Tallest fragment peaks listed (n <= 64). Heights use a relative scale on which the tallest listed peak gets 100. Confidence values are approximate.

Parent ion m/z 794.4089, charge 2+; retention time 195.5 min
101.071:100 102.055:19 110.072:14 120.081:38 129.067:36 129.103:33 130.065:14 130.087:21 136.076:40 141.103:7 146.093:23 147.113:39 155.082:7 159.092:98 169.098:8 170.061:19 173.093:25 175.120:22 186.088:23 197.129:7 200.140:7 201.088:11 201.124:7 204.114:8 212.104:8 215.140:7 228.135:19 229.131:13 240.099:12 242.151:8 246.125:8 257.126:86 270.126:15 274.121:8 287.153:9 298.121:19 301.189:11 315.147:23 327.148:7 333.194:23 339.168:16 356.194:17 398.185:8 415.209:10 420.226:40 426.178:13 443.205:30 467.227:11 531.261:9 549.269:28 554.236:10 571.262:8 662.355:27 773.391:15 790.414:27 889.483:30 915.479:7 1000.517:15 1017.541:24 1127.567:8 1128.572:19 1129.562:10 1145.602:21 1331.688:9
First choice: AGQWQQVQLESWK 0.90
Modified residues: none
Molecular formula: C72H106N20O21
Share of listed intensity explained: 71%
Bond coverage: 11 of 12
Neutral mass: 1586.803 Da
Order not fixed by the main ion series: A1-G2
Peak labels: a2 (101.071); imm(E) (102.055); b2 (129.067); y1-H2O (129.103); y1-NH3 (130.087); y1 (147.113); imm(W) (159.092); int. GQ (186.088); int. QV-CO (200.140); int. QV (228.135); a3 (229.131); b3-NH3 (240.099); int. QL (242.151); int. SW-CO (246.125); b3 (257.126); int. SW (274.121); int. QW-CO (287.153); int. QW (315.147); y2 (333.194); int. QQV (356.194); a4 (415.209); y3 (420.226); b4-NH3 (426.178); b4 (443.205); y4-H2O (531.261); y4 (549.269); b5-NH3 (554.236); b5 (571.262); y5 (662.355); y6-NH3 (773.391); y6 (790.414); y7 (889.483); y8-NH3 (1000.517); y8 (1017.541); y9-NH3 (1128.572); y9 (1145.602); y10 (1331.688)

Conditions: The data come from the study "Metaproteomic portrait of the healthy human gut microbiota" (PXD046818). Experimental condition: organism: human gut metagenome; material: feces; clinical group: healthy. enzyme=trypsin. Mass spectrometer orbitrap, fragmentation HCD.